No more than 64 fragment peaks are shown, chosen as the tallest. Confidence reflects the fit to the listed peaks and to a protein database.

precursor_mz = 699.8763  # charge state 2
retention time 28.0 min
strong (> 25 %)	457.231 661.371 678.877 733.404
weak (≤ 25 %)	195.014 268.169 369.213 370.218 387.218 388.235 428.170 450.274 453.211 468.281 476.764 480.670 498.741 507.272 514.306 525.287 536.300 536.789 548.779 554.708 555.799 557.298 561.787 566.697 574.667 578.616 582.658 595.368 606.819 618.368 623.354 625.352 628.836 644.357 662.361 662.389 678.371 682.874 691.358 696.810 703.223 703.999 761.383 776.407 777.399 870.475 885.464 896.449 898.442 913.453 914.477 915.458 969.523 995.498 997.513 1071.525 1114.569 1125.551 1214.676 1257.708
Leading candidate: VSVTVHDFPAK(+43.01)R
ID confidence: 85%
PTMs: carbamylation on K11
Molecular formula: C62H99N19O18
Theoretical neutral mass: 1397.7415 Da
Error: -2.5 ppm
Matched intensity: 29%
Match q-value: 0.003
Observed mass: 1397.738 Da
Fragment matches:
b3-18	268.169
b4-18	369.213
b4	387.218
y7^2+	457.231
b5-18	468.281
y4	514.306
y9-17^2+	548.779
y9^2+	557.298
y10^2+	606.819
b6	623.354
y5-17	644.357
y5	661.371
precursor-17^2+	691.358
y6	776.407
y7-17	896.449
y7	913.453
y8-17	995.498

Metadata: The proteins had been digested by trypsin. Instrument of acquisition: maXis.